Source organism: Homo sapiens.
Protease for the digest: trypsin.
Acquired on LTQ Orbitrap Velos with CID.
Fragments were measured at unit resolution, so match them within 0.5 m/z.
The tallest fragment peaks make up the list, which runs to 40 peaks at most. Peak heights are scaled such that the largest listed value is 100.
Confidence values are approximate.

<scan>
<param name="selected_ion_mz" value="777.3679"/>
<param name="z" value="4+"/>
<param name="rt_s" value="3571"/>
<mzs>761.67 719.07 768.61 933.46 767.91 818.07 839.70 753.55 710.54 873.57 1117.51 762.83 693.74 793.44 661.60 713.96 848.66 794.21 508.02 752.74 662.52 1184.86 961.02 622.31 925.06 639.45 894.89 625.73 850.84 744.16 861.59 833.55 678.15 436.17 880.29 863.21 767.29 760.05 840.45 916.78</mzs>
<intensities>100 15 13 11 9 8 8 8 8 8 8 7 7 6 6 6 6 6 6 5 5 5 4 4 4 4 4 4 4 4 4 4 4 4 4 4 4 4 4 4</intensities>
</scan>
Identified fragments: 661.60 y5; 873.57 y7; 761.67 y12 2+; 818.07 y13 2+; 861.59 y14 2+; 933.46 y16 2+
Best candidate: VKLEEDPDGEEGSSIPWN[Deamidated]HLPDPEIFR
Estimated probability: 0.80
Not ruled out: none
Measured neutral mass: 3105.442 Da